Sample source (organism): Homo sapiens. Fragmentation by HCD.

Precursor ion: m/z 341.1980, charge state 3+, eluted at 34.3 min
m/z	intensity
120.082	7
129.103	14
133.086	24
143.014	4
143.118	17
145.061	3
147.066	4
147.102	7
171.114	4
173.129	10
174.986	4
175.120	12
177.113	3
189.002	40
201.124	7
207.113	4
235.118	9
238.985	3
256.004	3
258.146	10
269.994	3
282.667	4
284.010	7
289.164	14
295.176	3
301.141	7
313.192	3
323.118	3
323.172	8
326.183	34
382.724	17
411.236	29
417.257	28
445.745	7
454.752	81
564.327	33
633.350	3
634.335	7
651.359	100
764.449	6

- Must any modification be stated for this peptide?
  None.

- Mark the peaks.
  y2 +RN (289.164); y3 +K (417.257); y4 +F (564.327); y4^2+ (282.667); y5 +S (651.359); y5^2+ (326.183); y6 +L (764.449); y6^2+ (382.724); y7^2+ +G (411.236); y8^2+ +S (454.752); b2 +LS (201.124); b3 +G (258.146); y5-H2O (633.350); y5-NH3 (634.335); y8-H2O^2+ (445.745); a2 (173.129); int(GL-CO) (143.118); int(SG) (145.061); int(GL) (171.114); imm(F) (120.082)

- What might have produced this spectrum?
  LSGLSFKRN
Probability: 99%
Not ruled out: none found

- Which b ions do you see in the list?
  b2 and b3.

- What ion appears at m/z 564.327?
  The identity of the m/z 564.327 peak is y4: the last 4 residues (FKRN), charge 1+.

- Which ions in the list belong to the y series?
  y2, y3, y4, y5, y6, y7 and y8.